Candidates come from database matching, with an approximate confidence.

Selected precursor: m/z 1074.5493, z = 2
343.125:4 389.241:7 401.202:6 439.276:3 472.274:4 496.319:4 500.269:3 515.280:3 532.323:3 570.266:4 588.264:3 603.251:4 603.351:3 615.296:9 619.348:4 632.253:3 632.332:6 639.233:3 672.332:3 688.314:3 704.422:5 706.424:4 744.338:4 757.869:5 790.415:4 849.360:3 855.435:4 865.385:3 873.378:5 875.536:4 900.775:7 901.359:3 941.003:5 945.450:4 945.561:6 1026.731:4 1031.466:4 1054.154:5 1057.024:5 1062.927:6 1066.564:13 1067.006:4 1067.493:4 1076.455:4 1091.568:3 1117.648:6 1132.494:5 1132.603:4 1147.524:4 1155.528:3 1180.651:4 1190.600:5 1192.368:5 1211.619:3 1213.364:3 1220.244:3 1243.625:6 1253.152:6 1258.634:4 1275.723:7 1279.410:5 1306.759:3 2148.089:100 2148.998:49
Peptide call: ATLDVDEEGTTAAAVTTIEIK
Posterior probability: 99%
Theoretical neutral mass: 2147.0845 Da
Precursor mass error: -0.2 ppm
Explained intensity: 40%
Bonds covered: 10 of 20
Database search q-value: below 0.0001
Source protein: Thyroxine-binding globulin (LOC109063184, A0A8C1XCG6)
Order not fixed by the main ion series: A1-D4, G9-T10, A13-V15, T16-I18, E19-K21
Ion assignments:
389.241,y3
401.202,b4
472.274,a5
500.269,b5
615.296,b6
704.422,y6
744.338,b7
873.378,b8
945.561,y9
1031.466,b10
1117.648,y11
1132.494,b11
1275.723,y13
2148.089,precursor

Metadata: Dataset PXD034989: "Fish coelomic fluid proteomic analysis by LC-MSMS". Digestion protease: trypsin. The instrument was timsTOF Pro.